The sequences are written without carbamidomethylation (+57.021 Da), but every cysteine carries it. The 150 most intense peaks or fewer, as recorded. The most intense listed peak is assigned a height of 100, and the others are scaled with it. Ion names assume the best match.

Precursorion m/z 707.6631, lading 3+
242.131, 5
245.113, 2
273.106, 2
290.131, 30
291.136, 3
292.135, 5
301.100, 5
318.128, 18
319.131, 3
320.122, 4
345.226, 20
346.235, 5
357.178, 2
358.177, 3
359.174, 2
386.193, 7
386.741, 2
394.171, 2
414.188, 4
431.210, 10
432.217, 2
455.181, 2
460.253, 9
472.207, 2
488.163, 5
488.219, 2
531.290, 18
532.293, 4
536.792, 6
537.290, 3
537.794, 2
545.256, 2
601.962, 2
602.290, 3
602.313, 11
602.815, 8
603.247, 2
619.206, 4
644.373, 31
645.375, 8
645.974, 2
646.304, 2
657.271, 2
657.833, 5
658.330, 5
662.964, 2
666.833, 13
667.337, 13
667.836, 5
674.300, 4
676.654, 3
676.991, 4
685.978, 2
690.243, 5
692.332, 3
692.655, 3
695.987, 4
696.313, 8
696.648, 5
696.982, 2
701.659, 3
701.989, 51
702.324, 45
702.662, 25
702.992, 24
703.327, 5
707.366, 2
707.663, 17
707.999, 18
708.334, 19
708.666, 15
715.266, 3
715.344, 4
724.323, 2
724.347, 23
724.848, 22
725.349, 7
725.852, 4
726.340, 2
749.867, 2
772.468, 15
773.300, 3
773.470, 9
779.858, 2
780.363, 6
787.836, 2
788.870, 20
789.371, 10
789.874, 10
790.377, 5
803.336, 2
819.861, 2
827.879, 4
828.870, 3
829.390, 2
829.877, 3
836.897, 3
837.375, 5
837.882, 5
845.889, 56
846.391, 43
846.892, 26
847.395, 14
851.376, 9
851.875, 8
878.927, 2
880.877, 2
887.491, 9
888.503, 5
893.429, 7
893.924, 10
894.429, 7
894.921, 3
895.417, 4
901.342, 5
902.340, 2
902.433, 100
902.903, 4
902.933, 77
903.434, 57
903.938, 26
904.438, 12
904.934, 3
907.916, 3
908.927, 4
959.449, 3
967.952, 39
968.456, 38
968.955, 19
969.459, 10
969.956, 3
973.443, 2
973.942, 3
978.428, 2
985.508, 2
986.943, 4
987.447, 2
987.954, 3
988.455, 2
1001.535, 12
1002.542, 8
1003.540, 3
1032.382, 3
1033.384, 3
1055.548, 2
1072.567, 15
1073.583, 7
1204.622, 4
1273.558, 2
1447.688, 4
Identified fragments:
290.131 → a2
291.136 → a2 M+1
318.128 → b2
319.131 → b2 M+1
345.226 → y3
357.178 → internal LNE
359.174 → internal MLN
386.741 → y7++
431.210 → b3
432.217 → b3 M+1
460.253 → y4
472.207 → internal LNED
488.163 → internal NEDE
488.219 → internal MLNE
531.290 → y5
532.293 → y5 M+1
536.792 → y10++
537.290 → y10++ M+1
537.794 → y10++ M+2
545.256 → b4
601.962 → y16+++
602.313 → y11++
602.815 → y11++ M+1
644.373 → y6
645.375 → y6 M+1
646.304 → a5
657.271 → b5-NH3
657.833 → y12-H2O++
658.330 → y12-H2O++ M+1
666.833 → y12++
667.337 → y12++ M+1
667.836 → y12++ M+2
674.300 → b5
701.659 → parent-H2O+++
701.989 → parent-NH3+++
702.324 → parent-NH3+++ M+1
702.662 → parent-NH3+++ M+2
702.992 → parent-NH3+++ M+3
707.663 → parent+++
707.999 → parent+++ M+1
708.334 → parent+++ M+2
708.666 → parent+++ M+3
715.344 → y13-H2O++
724.347 → y13++
724.848 → y13++ M+1
725.349 → y13++ M+2
725.852 → y13++ M+3
772.468 → y7
773.470 → y7 M+1
779.858 → y14-H2O++
788.870 → y14++
789.371 → y14++ M+1
789.874 → y14++ M+2
790.377 → y14++ M+3
837.375 → y15-NH3++
837.882 → y15-NH3++ M+1
845.889 → y15++
846.391 → y15++ M+1
846.892 → y15++ M+2
847.395 → y15++ M+3
887.491 → y8
893.429 → y16-H2O++
893.924 → y16-NH3++
894.429 → y16-NH3++ M+1
901.342 → b7-NH3
902.340 → b7-NH3 M+1
902.433 → y16++
902.933 → y16++ M+1
903.434 → y16++ M+2
903.938 → y16++ M+3
959.449 → y17-NH3++
967.952 → y17++
968.456 → y17++ M+1
968.955 → y17++ M+2
969.459 → y17++ M+3
973.942 → b17++
1001.535 → y9
1002.542 → y9 M+1
1003.540 → y9 M+2
1032.382 → b8-NH3
1033.384 → b8-NH3 M+1
1055.548 → y10-NH3
1072.567 → y10
1447.688 → y13
First choice: WMLNEDEMANDKLADGIR
Match confidence: confident, 99%
Next best: none close
Theoretical neutral mass: 2119.9667 Da | Mass error: +0.4 ppm | Share of listed intensity explained: 83% | Cleavages seen: 16 of 17 | Precursor neutral mass: 2119.967 Da | Residues whose order the peaks leave open: G16-I17

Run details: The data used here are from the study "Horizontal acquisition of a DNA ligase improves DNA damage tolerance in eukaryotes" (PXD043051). The specimen is from Adineta vaga. Experimental condition: material: whole animal soluble protein extract. Proteolytic enzyme: trypsin. The mass spectrometer was timsTOF Pro.